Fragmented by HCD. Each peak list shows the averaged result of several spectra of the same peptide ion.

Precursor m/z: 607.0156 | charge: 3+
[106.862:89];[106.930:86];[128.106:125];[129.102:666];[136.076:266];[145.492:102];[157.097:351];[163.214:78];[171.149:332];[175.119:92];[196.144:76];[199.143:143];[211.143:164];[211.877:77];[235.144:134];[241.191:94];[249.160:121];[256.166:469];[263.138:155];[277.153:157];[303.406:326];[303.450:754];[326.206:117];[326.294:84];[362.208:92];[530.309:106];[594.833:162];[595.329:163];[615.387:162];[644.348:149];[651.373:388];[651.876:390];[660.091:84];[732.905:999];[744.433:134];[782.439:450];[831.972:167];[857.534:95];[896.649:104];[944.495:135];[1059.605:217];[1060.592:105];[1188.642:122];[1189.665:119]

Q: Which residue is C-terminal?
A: Arginine [R].

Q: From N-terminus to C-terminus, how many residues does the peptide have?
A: It has 16 residues.

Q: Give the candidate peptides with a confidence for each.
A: GVVVYLETTIEKQLAR (confidence 0.99)

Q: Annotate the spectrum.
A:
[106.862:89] unassigned;[106.930:86] unassigned;[128.106:125] unassigned;[129.102:666] a2;[136.076:266] Imm-Y;[145.492:102] unassigned;[157.097:351] b2;[163.214:78] unassigned;[171.149:332] internal-VV-CO;[175.119:92] y1;[196.144:76] unassigned;[199.143:143] internal-VV;[211.143:164] unassigned;[211.877:77] unassigned;[235.144:134] internal-VY-CO;[241.191:94] unassigned;[249.160:121] internal-YL-CO;[256.166:469] b3;[263.138:155] internal-VY;[277.153:157] internal-YL;[303.406:326] unassigned;[303.450:754] unassigned;[326.206:117] unassigned;[326.294:84] unassigned;[362.208:92] internal-VVY;[530.309:106] y9 2+;[594.833:162] y10 2+;[595.329:163] y10 2+ iso1;[615.387:162] y5;[644.348:149] unassigned;[651.373:388] y11 2+;[651.876:390] y11 2+ iso1;[660.091:84] unassigned;[732.905:999] y12 2+;[744.433:134] y6;[782.439:450] y13 2+;[831.972:167] y14 2+;[857.534:95] unassigned;[896.649:104] unassigned;[944.495:135] b9-H2O;[1059.605:217] y9;[1060.592:105] y9 iso1;[1188.642:122] y10;[1189.665:119] y10 iso1

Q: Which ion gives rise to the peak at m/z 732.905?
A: You are looking at y12 2+ at m/z 732.905, which corresponds to the last 12 residues (YLETTIEKQLAR), charge 2+.

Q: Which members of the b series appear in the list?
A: b2 and b3.

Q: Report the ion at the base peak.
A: The identity of the m/z 732.905 peak is y12 2+: the last 12 residues (YLETTIEKQLAR), charge 2+.